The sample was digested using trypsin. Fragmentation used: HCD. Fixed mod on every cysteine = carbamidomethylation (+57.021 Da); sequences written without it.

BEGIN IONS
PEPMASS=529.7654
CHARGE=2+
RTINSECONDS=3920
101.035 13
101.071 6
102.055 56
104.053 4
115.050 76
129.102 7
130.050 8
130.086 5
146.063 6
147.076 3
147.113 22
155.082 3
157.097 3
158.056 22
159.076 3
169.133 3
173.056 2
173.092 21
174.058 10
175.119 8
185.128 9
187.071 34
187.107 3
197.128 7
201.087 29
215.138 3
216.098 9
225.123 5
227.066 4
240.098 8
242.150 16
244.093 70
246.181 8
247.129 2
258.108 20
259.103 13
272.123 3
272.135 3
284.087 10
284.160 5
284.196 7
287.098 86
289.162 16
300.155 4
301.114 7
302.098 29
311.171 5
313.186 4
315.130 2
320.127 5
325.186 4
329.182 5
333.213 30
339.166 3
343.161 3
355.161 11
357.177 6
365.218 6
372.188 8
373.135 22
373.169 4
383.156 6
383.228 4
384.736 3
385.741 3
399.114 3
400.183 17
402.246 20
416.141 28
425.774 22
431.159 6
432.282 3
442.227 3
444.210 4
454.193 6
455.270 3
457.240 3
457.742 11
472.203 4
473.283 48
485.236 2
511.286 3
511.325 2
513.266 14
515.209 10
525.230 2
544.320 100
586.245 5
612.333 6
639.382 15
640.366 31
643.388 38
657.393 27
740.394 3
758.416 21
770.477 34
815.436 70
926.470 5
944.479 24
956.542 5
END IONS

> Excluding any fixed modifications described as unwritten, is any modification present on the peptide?
Yes, it is modified: carbamylation on the N-terminus.

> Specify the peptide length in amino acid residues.
Peptide length = 10 residues.

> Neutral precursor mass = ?
1057.516 Da, where the mass equals 2 times (m/z − 1.00728).

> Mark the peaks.
175.119 → y1 +R
289.162 → y2 +N
402.246 → y3 +L
473.283 → y4 +A
544.320 → y5 +A
643.388 → y6 +V
758.416 → y7 +D
815.436 → y8 +G
944.479 → y9 +E
115.050 → b1 +(carb)-A
244.093 → b2 +E
301.114 → b3 +G
416.141 → b4 +D
515.209 → b5 +V
586.245 → b6 +A
272.135 → y2-NH3
455.270 → y4-H2O
926.470 → y9-H2O
216.098 → a2
242.150 → int. VAA
272.123 → int. GDV
284.087 → int. EGD-H2O
302.098 → int. EGD
343.161 → int. GDVA
357.177 → int. DVAA
102.055 → imm E

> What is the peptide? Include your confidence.
(carb)-AEGDVAALNR
Conf.: 99%

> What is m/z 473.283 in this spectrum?
It is y4 at m/z 473.283: the last 4 residues (ALNR), charge 1+.

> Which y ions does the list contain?
y1, y2, y3, y4, y5, y6, y7, y8 and y9.